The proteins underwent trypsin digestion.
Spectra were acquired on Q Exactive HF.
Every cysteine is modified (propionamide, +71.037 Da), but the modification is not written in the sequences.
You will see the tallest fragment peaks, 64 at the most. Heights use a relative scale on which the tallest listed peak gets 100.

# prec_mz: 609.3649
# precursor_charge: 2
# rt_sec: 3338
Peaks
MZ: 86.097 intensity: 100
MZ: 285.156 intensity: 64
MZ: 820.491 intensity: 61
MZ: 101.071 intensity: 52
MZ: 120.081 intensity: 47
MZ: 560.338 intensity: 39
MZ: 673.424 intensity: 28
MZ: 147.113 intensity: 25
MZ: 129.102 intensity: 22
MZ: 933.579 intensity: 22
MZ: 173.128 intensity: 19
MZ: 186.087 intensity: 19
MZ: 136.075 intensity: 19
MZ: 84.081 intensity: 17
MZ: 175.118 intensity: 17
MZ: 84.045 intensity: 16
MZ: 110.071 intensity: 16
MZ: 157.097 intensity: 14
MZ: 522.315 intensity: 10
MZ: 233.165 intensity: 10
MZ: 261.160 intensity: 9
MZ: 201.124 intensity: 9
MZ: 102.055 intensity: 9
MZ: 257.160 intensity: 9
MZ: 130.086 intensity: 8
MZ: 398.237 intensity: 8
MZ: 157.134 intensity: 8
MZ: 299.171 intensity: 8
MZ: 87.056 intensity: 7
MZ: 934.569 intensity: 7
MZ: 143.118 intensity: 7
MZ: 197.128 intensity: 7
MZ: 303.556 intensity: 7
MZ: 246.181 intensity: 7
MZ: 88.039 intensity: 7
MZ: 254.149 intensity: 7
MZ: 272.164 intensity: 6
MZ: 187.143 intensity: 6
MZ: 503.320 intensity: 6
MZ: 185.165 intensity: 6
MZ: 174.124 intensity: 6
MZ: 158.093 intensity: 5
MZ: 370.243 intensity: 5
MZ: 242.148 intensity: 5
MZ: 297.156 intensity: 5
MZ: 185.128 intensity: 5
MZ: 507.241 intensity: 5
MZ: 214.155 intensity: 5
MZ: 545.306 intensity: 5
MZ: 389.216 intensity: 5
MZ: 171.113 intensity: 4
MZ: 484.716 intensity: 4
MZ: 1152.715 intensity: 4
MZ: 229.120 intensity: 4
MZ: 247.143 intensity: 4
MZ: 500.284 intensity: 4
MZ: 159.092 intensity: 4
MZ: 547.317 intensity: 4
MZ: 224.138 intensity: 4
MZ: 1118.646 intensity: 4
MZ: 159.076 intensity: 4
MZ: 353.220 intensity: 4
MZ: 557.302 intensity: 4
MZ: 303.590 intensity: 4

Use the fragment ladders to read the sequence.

The precursor at m/z 609.3649 with charge 2+ has a neutral mass of 1216.715 Da.

y series | from C-terminus | start H2O + H+ (19.018):
y1 147.113: +128.095 = K
y2 246.181: +99.068 = V
y ion 503.320: +257.139 = a gap (could be E + K, or R + T, in either order)
y ion 560.338: +57.018 = G
y ion 673.424: +113.086 = L/I
y ion 820.491: +147.067 = F
y ion 933.579: +113.088 = L/I
y ion 1118.646: +185.067 = a gap (could be A + N, or G + Q, in either order)
Whole peptide (MH+) minus the last y ion: 99.08 = V

b ladder, read from the N-terminal end, beginning with a proton (1.007):
b ion 157.097: +156.090 = a gap (could be R, or G + V, in either order)
b ion 285.156: +128.059 = Q
b ion 398.237: +113.081 = L/I
b ion 545.306: +147.069 = F

Given the precursor mass, the b ion at 157.097 and the y ion at 1118.646 break bonds that are 57.01 apart: G

These steps get as far as VGQLFLG[gap 257.139]VK, leaving the gaps open. Each L may be isoleucine.

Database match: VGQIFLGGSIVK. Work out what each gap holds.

GSI accounts for the 257.139 gap (calc. 257.138).
Peptide mass: 1216.718 Da (calculated).

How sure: 0.99
Fragment annotation: {"84.045": "immonium Q-NH3", "84.081": "immonium K-NH3", "86.097": "immonium L/I", "101.071": "immonium Q", "120.081": "immonium F", "129.102": "a2+", "130.086": "y1-NH3+", "143.118": "internal-LG-CO", "147.113": "y1+", "157.097": "b2+", "158.093": "internal-GQ-CO", "171.113": "internal-LG", "173.128": "internal-SI-CO", "186.087": "internal-GQ", "201.124": "internal-SI", "214.155": "internal-QI-CO", "233.165": "internal-IF-CO", "242.148": "internal-QI", "246.181": "y2+", "257.160": "a3+", "261.160": "internal-IF", "272.164": "y6-NH3++", "285.156": "b3+", "299.171": "internal-GQI", "370.243": "a4+", "389.216": "internal-QIF", "398.237": "b4+", "503.320": "y5+", "522.315": "y10-H2O++", "545.306": "b5+", "560.338": "y6+", "673.424": "y7+", "820.491": "y8+", "933.579": "y9+", "1118.646": "y11+"}